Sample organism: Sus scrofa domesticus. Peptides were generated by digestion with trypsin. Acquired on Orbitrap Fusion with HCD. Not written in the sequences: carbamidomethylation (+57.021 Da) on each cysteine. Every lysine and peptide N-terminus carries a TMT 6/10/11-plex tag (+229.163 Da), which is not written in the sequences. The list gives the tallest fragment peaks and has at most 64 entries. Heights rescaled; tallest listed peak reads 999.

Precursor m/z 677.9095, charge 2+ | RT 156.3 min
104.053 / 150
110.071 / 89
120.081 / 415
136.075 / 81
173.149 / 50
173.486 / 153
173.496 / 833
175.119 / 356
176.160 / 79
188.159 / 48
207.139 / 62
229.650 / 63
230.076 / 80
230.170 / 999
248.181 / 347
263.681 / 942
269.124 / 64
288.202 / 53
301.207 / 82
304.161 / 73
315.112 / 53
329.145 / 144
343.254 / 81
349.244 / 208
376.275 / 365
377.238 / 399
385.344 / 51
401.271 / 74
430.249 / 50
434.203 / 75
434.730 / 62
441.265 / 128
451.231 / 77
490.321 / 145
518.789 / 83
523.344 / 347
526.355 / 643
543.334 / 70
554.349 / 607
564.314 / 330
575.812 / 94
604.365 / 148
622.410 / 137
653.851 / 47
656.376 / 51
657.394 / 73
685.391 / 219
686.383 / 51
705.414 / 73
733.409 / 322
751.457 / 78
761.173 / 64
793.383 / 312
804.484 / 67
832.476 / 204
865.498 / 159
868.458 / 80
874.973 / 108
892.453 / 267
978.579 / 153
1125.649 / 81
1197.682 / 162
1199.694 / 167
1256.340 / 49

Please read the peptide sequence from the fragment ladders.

Converting the precursor at m/z 677.9095 (2+) to neutral mass gives 1353.804 Da.

The y series goes from the C-terminus, and its starting value is water plus a proton (19.018):
y1 376.275: +357.257 = K(+229.16)
y2 523.344: +147.069 = F
y3 622.410: +99.066 = V
y4 751.457: +129.047 = E
y5 865.498: +114.041 = N
y6 978.579: +113.081 = L/I
Step from the last y ion to MH+: 376.23 = F with the terminal +229.16

From the N-terminus, the b series, with one proton (1.007) as its origin:
b1 377.238: +376.231 = F with the terminal +229.16
b2 490.321: +113.083 = L/I
b3 604.365: +114.044 = N
b4 733.409: +129.044 = E
b5 832.476: +99.067 = V
Interval from the last b ion to the full peptide (MH+ less H2O): 504.33 = a gap that could be F + K(+229.16)

Peptide: FLNEVFK | calculated mass: 1353.806 Da. Telling L from I takes more than these masses.

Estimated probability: 0.99
Peak identities: 376.275 -> y1 +K | 523.344 -> y2 +F | 622.410 -> y3 +V | 751.457 -> y4 +E | 865.498 -> y5 +N | 978.579 -> y6 +L | 377.238 -> b1 +F | 490.321 -> b2 +L | 604.365 -> b3 +N | 733.409 -> b4 +E | 832.476 -> b5 +V | 349.244 -> a1 | 705.414 -> a4 | 804.484 -> a5 | 120.081 -> imm F | 230.170 -> whole tag